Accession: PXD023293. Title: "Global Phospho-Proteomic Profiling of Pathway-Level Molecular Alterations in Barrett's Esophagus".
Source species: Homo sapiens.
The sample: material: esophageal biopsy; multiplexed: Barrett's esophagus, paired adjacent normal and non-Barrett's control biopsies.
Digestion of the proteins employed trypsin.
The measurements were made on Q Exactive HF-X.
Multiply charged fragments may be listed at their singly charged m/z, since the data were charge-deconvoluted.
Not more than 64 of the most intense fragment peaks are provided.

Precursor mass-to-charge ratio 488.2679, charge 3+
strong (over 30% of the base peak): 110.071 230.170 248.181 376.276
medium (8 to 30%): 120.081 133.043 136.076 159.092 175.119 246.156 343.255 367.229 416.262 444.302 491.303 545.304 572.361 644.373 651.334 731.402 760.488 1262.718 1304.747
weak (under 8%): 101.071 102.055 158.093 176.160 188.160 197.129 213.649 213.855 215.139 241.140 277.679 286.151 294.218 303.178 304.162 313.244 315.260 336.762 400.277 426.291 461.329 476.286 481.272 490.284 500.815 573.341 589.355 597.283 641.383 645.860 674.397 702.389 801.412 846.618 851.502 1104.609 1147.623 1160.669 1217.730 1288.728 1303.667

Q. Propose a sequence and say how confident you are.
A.
1. (+229.16)-ITQC(+57.02)SVEIQR, probability 99%

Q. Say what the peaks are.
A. imm. Q = 101.071; imm. E = 102.055; imm. C(cam) = 133.043; y1-NH3 = 158.093; y1 = 175.119; tag ion = 230.170; y2-NH3 = 286.151; y2 = 303.178; a1 = 315.260; b1 = 343.255; y3 = 416.262; b2-H2O = 426.291; b2 = 444.302; y4 = 545.304; b3 = 572.361; y5 = 644.373; y6 = 731.402; b5-H2O = 801.412